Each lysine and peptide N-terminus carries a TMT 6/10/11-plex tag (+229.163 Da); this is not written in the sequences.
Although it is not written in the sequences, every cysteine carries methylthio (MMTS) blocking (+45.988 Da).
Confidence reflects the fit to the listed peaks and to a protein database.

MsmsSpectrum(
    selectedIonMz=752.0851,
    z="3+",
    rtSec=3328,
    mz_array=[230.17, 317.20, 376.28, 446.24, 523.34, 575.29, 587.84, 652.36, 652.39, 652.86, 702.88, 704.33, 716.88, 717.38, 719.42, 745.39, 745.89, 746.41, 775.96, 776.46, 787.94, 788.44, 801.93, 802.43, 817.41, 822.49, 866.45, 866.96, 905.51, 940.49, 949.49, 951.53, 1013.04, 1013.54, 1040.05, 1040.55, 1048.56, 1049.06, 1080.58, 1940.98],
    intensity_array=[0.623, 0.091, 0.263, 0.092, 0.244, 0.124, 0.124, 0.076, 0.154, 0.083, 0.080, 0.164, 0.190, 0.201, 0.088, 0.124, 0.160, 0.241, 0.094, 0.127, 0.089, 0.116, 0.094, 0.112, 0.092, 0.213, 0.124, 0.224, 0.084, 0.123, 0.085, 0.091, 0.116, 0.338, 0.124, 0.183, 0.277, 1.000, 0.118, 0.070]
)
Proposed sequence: SEEQ[+0.9840]LKEEGIEFK
Chance of being right: 0.99
Competing matches: n/a
Chemical formula: C92[13C]12H167N18[15N]3O33
Precursor mass error: -0.6 ppm
Intensity explained: 62%
Source protein: Dihydrolipoyl dehydrogenase, mitochondrial (Dld, O08749)
Position in protein: 405-417
Residues whose order the peaks leave open: none
Ion assignments: 230.17 (tag ion); 376.28 (y1); 523.34 (y2); 746.41 (precursor-NH3+++); 866.96 (b11++ isotope); 822.49 (y5); 717.38 (b8++ isotope); 716.88 (b8++); 704.33 (b4); 745.89 (b9++ isotope); 652.39 (y3); 776.46 (y9++ isotope); 575.29 (b3); 745.39 (b9++); 866.45 (b11++); 587.84 (b6++); 1080.58 (y7); 802.43 (b10++ isotope); 801.93 (b10++); 775.96 (y9++); 817.41 (b5); 446.24 (b2); 951.53 (y6); 317.20 (b1); 719.42 (y8++); 652.86 (b7++ isotope); 652.36 (b7++)

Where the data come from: This one is from Mus musculus. Conditions of this sample: strain: C57BL/6J; material: quadriceps muscle; extract: TiO2 phosphopeptide enrichment (acetyl-lysine flow-through); sex: female; mixed groups: young, aged, aged + Corylin, pooled reference. The proteins underwent trypsin digestion. Mass spectrometer: Orbitrap Fusion Lumos.